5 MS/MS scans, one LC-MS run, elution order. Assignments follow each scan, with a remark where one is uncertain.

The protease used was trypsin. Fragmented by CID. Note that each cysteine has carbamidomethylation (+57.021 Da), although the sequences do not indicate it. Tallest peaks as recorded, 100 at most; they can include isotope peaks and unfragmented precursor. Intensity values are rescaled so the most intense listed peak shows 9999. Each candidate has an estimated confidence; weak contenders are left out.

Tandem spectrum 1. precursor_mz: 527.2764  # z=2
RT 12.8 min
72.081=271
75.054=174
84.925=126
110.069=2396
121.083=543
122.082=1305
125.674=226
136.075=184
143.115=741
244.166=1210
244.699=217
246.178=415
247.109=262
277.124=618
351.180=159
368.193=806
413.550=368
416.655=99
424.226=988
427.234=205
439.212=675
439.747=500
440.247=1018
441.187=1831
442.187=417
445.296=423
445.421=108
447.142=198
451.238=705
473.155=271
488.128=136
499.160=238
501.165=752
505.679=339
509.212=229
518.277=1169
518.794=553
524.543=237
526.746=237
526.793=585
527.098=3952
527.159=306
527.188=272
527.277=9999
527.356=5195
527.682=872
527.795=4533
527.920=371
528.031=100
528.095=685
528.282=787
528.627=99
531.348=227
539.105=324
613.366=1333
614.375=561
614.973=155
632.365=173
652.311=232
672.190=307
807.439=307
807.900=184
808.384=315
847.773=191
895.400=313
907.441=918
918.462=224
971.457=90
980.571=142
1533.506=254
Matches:
  [+27.9949]-FAGHPAAQVK [0.80]
What each peak is:
m/z 72.081: imm V
m/z 110.069: imm H
m/z 246.178: y2
m/z 247.109: b2
m/z 368.193: int. PAAQ
m/z 439.747: y9 2+
m/z 441.187: b4
m/z 442.187: b4 isotope
m/z 518.277: p-H2O 2+
m/z 527.277: p 2+
m/z 613.366: y6
m/z 614.375: y6 isotope
m/z 807.439: y8
m/z 808.384: b8
m/z 907.441: b9

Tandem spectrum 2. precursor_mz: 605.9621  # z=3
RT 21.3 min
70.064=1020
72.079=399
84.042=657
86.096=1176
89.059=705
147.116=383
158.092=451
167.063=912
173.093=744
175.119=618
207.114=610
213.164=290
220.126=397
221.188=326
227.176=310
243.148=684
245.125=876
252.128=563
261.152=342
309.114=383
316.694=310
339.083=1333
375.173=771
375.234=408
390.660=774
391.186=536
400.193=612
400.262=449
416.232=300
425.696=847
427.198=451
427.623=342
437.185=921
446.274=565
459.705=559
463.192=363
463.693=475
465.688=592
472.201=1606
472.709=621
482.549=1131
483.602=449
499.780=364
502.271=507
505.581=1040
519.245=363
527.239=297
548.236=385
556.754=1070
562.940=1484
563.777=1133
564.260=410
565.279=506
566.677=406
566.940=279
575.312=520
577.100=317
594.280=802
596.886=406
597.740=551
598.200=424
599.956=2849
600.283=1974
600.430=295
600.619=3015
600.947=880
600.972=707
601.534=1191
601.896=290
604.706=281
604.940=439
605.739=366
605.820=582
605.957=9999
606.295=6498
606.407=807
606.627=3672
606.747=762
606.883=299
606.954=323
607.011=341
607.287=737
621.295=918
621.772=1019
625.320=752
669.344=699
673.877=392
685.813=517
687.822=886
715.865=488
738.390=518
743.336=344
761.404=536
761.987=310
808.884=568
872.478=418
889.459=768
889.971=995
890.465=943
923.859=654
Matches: no peptide assigned

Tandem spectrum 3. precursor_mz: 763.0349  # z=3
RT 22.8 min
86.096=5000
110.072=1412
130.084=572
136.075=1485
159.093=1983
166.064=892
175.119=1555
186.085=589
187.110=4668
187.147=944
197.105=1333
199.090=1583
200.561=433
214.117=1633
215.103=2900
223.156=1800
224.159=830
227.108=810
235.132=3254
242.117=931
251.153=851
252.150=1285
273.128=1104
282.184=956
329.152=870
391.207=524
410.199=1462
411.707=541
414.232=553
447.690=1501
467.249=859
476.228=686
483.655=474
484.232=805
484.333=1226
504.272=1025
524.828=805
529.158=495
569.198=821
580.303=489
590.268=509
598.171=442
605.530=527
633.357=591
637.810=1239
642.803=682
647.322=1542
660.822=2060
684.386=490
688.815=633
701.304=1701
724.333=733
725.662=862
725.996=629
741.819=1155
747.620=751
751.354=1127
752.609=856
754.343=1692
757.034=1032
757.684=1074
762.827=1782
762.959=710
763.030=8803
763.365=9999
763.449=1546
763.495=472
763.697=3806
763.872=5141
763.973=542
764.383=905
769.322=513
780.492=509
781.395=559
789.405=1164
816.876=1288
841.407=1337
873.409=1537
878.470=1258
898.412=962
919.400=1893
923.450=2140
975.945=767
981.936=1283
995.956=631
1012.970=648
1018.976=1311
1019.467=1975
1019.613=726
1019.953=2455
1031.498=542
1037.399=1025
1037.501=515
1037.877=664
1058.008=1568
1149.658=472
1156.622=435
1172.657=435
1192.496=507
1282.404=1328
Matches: none found

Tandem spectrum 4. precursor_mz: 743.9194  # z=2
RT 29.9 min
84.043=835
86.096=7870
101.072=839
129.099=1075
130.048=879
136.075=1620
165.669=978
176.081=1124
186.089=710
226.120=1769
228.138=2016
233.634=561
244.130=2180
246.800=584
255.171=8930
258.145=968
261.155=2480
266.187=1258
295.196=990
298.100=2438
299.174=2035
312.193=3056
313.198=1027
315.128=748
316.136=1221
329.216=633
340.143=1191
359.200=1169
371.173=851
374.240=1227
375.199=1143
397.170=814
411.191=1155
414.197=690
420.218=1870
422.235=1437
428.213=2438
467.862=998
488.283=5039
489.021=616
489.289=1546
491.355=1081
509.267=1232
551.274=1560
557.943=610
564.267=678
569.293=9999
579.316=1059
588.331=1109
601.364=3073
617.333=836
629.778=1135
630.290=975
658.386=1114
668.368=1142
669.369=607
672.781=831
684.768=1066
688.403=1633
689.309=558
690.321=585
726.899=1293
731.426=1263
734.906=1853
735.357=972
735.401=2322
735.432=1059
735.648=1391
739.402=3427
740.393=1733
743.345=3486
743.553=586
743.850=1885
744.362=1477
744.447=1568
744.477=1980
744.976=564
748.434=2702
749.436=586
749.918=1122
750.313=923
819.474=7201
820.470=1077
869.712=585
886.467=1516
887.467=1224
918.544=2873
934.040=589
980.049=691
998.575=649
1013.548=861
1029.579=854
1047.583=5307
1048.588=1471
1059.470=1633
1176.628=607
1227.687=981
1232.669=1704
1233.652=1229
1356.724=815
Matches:
  [+27.9949]-ILGQEVAFININK [0.85]
Mods: formylation on the N-terminus
Bonds covered: 10 of 12
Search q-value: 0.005
What each peak is:
m/z 86.096: imm L/I
m/z 101.072: imm Q
m/z 186.089: int. GQ
m/z 244.130: y2-NH3
m/z 255.171: b2
m/z 261.155: y2
m/z 299.174: int. LGQ
m/z 312.193: b3
m/z 313.198: b3 isotope
m/z 315.128: int. GQE
m/z 374.240: y3
m/z 414.197: int. GQEV
m/z 422.235: b4-H2O
m/z 428.213: int. LGQE
m/z 488.283: y4
m/z 489.289: y4 isotope
m/z 551.274: b5-H2O
m/z 569.293: b5
m/z 579.316: y10-H2O 2+
m/z 588.331: y10 2+
m/z 601.364: y5
m/z 668.368: b6
m/z 669.369: b6 isotope
m/z 734.906: p-H2O 2+
m/z 735.401: p-NH3 2+
m/z 739.402: b7
m/z 748.434: y6
m/z 749.436: y6 isotope
m/z 819.474: y7
m/z 820.470: y7 isotope
m/z 886.467: b8
m/z 887.467: b8 isotope
m/z 918.544: y8
m/z 1029.579: y9-H2O
m/z 1047.583: y9
m/z 1048.588: y9 isotope
m/z 1232.669: y11

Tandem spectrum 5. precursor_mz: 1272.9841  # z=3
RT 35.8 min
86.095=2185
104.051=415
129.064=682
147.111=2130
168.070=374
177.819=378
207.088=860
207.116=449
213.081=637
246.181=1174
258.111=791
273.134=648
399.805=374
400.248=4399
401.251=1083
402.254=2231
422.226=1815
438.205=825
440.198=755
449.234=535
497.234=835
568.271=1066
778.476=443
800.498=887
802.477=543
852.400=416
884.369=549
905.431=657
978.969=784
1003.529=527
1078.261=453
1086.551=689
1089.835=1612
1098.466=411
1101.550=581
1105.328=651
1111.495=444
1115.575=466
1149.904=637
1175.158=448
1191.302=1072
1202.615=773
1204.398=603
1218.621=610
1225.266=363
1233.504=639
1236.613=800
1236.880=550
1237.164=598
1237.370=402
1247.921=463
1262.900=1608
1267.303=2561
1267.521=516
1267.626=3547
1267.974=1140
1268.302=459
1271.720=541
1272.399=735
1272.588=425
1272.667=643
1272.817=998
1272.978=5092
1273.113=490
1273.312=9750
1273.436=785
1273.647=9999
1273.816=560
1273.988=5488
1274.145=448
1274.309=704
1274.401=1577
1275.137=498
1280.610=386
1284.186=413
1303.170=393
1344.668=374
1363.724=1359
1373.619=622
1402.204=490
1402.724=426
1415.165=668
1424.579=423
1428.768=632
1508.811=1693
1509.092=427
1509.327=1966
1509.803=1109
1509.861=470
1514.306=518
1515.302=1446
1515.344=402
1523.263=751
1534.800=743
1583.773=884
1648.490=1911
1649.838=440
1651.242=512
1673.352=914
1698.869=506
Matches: no reliable match